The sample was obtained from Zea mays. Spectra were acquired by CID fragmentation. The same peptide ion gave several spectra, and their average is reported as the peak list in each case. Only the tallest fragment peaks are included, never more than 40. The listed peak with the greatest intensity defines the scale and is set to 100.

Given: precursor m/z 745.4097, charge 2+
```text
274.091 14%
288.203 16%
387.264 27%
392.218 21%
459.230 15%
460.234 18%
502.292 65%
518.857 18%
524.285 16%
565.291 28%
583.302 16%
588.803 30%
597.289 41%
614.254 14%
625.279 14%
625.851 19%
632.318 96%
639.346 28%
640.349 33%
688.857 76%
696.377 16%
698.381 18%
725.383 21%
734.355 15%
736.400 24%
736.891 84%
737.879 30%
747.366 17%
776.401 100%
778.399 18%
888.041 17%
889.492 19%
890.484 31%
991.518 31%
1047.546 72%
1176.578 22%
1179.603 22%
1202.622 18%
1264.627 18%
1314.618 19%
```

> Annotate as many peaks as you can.
ion	m/z
y2 +IR	288.203
y3 +V	387.264
y4 +D	502.292
y5 +H	639.346
y6 +H	776.401
y7 +L	889.492
y9 +GT	1047.546
y9 2+	524.285
y10 +E	1176.578
y10 2+	588.803
y11 2+ +S	632.318
y12 2+ +I	688.857
b11	1202.622
b6-H2O	583.302
b7-H2O	696.377
precursor-H2O 2+	736.400
precursor-NH3 2+	736.891

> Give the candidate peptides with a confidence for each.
{"LISEGTLHHDVIR": 0.99}

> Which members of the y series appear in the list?
y2, y3, y4, y5, y6, y7, y9, y10, y11 and y12.

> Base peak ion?
At m/z 776.401: y6, corresponding to the last 6 residues (HHDVIR), charge 1+.

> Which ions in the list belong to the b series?
b11.